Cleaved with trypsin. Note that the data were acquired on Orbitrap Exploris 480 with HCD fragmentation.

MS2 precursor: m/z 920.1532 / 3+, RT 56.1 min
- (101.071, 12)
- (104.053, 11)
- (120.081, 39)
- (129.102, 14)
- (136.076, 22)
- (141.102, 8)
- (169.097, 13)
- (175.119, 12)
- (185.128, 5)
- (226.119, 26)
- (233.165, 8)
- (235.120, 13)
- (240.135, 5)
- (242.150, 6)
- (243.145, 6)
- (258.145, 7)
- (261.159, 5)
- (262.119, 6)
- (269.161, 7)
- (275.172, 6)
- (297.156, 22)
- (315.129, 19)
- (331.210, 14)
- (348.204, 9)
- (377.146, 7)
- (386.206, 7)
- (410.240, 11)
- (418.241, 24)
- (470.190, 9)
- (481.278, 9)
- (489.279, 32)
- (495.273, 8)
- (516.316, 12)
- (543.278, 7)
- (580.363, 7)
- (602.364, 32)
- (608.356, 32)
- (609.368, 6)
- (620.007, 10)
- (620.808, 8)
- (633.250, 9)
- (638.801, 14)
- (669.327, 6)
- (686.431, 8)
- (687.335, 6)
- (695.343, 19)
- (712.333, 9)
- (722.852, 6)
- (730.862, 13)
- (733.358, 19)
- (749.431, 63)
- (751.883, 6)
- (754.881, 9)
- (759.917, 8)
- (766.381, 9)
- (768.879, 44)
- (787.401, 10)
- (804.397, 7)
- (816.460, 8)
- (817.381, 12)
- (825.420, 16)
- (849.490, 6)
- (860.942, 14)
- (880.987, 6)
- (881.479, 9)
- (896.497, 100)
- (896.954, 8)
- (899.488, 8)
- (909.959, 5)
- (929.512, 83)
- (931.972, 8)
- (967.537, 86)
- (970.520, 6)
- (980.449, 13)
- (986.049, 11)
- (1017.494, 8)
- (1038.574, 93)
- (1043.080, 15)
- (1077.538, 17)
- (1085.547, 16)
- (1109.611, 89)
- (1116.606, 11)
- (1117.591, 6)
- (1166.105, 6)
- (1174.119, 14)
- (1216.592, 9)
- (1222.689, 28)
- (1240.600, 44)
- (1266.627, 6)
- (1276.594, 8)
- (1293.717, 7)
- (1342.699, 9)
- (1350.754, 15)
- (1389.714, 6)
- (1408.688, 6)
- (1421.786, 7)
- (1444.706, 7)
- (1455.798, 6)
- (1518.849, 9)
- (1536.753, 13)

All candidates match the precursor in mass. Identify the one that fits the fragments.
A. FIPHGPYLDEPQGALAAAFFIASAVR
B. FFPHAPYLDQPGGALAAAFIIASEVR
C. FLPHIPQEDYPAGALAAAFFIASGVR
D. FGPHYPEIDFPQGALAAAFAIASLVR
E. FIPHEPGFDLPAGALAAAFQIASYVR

Selected: C, FLPHIPQEDYPAGALAAAFFIASGVR.

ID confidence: 0.99
Labelled peaks:
101.07  imm. Q
120.08  imm. F
136.08  imm. Y
141.10  int PA-28
169.10  int PA
175.12  y1
185.13  int AL
226.12  int PQ
233.17  a2
235.12  int PH
242.15  int GAL
261.16  b2
297.16  int PAGA
331.21  y3
348.20  int LPH
410.24  int PAGAL
418.24  y4
470.19  int PQED
481.28  int PAGALA
489.28  y5
495.27  b4
580.36  a5
602.36  y6
608.36  b5
620.81  b10^2
633.25  int PQEDY
669.33  b11^2
733.36  b13^2
749.43  y7
759.92  y16^2
768.88  b14^2
825.42  b15^2
860.94  b16^2
896.50  y8
931.97  b18^2
967.54  y9
1038.57  y10
1077.54  b9
1109.61  y11
1222.69  y12
1240.60  b10
1350.75  y14
1408.69  b12
1421.79  y15
1518.85  y16
1536.75  b14
Probably mixed in: ADQITEKLADMLDFNLPEAVVEREVYGILQQK (4+), giving y2 275.17, b3 315.13, y4 516.32, b8 899.49, b9 970.52, b10 1085.55, b11 1216.59, b13 1444.71